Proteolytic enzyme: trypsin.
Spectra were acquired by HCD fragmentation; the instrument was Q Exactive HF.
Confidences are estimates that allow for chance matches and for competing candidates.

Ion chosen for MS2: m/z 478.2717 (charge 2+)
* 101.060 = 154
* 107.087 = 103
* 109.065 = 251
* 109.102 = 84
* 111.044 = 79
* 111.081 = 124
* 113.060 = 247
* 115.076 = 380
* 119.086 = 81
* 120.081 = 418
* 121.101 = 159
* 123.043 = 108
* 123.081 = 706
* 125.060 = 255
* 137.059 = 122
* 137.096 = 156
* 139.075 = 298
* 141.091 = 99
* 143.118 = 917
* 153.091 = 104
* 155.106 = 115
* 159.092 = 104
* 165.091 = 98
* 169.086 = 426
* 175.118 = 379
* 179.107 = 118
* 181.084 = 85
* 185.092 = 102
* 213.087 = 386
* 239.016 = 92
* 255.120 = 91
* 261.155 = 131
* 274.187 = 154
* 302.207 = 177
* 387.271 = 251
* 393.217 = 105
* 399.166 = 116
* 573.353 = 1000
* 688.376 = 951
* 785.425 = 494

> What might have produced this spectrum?
1) GLPDWLVR [0.99]

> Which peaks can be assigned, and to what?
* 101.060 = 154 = ?
* 107.087 = 103 = ?
* 109.065 = 251 = ?
* 109.102 = 84 = ?
* 111.044 = 79 = ?
* 111.081 = 124 = ?
* 113.060 = 247 = ?
* 115.076 = 380 = ?
* 119.086 = 81 = ?
* 120.081 = 418 = ?
* 121.101 = 159 = ?
* 123.043 = 108 = ?
* 123.081 = 706 = ?
* 125.060 = 255 = ?
* 137.059 = 122 = ?
* 137.096 = 156 = ?
* 139.075 = 298 = ?
* 141.091 = 99 = ?
* 143.118 = 917 = a2
* 153.091 = 104 = ?
* 155.106 = 115 = ?
* 159.092 = 104 = imm(W)
* 165.091 = 98 = ?
* 169.086 = 426 = ?
* 175.118 = 379 = y1
* 179.107 = 118 = ?
* 181.084 = 85 = ?
* 185.092 = 102 = int. PD-CO
* 213.087 = 386 = int. PD
* 239.016 = 92 = ?
* 255.120 = 91 = ?
* 261.155 = 131 = ?
* 274.187 = 154 = y2
* 302.207 = 177 = ?
* 387.271 = 251 = y3
* 393.217 = 105 = y6 2+
* 399.166 = 116 = int. PDW
* 573.353 = 1000 = y4
* 688.376 = 951 = y5
* 785.425 = 494 = y6